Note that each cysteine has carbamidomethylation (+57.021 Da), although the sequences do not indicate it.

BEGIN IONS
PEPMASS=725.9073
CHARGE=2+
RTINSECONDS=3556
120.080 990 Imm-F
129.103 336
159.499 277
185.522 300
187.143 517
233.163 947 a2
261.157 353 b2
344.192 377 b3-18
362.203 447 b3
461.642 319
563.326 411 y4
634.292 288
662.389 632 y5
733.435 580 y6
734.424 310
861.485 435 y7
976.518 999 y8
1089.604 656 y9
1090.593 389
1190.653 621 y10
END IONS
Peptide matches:
#1 FLTLDQAVFQIR	0.99
Modifications: none
Elemental formula: C68H107N17O18
Monoisotopic mass: 1449.7980 Da
Precursor mass error: +1.4 ppm
Matched intensity: 73%
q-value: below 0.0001
Stretches of unproven order: F1-L2, F9-R12

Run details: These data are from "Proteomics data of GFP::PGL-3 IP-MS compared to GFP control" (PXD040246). Sample species: Caenorhabditis elegans. Recorded for this sample: material: embryos; treatment: heat stress (26 °C); extract: GFP-Trap immunoprecipitation. The digesting enzyme was trypsin. The spectra come from Orbitrap Exploris 480, and fragmentation was by HCD.